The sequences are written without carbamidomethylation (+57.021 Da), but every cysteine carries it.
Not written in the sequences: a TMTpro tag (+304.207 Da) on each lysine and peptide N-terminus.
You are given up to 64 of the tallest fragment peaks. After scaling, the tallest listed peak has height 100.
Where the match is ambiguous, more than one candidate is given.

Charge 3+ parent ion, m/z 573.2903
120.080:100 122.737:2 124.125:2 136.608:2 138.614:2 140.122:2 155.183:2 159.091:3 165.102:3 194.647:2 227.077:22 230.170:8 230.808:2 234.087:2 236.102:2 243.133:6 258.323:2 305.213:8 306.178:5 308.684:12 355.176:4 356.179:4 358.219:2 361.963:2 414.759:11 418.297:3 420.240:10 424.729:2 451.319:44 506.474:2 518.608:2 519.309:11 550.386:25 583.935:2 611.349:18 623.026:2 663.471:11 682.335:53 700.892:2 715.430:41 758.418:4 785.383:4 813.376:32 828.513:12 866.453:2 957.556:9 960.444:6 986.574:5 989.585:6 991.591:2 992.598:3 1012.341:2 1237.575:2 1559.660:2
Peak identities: 451.319 is y1 +K, 611.349 is y2 +C, 306.178 is y2²⁺, 758.418 is y3 +F, 420.240 is b1 +D, 682.335 is b3 +FD, 813.376 is b4 +M, 960.444 is b5 +F, 785.383 is a4, 120.080 is Imm-F, 305.213 is tag ion
Possible peptides:
1. DFDMFFCK, probability 0.99
Monoisotopic mass: 1716.8501 Da | Cleavages seen: 6 of 7 | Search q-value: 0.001 | Neutral mass: 1716.849 Da | Order taken from the database: F2-D3

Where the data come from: Enzyme: trypsin. Data acquired on Orbitrap Exploris 480. Processing: isotope clusters collapsed and converted to charge 1; other peaks left as measured.